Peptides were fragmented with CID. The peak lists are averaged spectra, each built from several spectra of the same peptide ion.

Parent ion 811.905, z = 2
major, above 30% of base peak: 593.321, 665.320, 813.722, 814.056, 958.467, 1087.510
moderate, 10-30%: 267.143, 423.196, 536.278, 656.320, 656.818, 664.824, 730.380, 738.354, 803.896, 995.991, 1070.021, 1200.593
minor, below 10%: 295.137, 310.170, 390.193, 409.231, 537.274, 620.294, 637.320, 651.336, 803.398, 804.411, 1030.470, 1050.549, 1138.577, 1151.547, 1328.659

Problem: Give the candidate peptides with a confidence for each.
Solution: FFQLEPMHPSVYK, probability 0.99

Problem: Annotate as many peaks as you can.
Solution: 310.170 y2 | 409.231 y3 | 593.321 y5 | 730.380 y6 | 958.467 y8 | 1087.510 y9 | 1200.593 y10 | 1328.659 y11 | 664.824 y11^2+ | 738.354 y12^2+ | 295.137 b2 | 423.196 b3 | 536.278 b4 | 665.320 b5 | 1030.470 b8 | 656.320 y11-17^2+ | 267.143 a2 | 637.320 a5 | 537.274 b4 M+1